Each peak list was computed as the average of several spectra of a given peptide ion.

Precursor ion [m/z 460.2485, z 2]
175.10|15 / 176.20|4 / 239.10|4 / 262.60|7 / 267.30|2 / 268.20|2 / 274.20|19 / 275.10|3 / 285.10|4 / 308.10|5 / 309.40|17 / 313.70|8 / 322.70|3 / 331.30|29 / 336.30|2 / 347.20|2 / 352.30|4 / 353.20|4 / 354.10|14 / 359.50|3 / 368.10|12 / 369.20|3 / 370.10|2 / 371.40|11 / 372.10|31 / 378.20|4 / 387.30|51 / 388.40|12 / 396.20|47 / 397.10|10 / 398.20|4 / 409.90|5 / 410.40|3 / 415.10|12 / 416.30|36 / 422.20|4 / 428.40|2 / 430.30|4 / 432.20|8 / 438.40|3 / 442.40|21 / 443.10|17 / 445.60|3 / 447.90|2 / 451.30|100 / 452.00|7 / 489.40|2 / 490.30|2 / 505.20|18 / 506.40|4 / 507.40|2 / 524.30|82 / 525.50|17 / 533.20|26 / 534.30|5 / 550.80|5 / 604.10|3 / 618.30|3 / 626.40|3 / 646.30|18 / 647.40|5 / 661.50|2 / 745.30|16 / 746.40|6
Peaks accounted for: y1 +R at 175.10, y2 +V at 274.20, y3 +L at 387.30, y4 +H at 524.30, y5++ +H at 331.30, b3 +Q(pyro)FH at 396.20, b4 +H at 533.20, b5 +L at 646.30, b6 +V at 745.30, b3-H2O at 378.20, a3 at 368.10, a4 at 505.20, a5 at 618.30, precursor-H2O++ at 451.30, y3 isotope at 388.40, b3 isotope at 397.10, b4 isotope at 534.30, b5 isotope at 647.40, b6 isotope at 746.40
Best candidate: Q(pyro)FHHLVR
Reliability: almost certain, 98%
PTMs: cyclisation to pyroglutamate on Q1
Molecular formula: C43H62N14O9
Monoisotopic mass: 918.4824 Da
Intensity explained: 61%
Backbone bonds with an ion: 5 of 6
Protein's organism: Escherichia coli
Residues the ladder does not order: Q1-F2

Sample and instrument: Sample from Escherichia coli. Fragmentation: CID. MS2 resolution: low (0.5 m/z tolerance).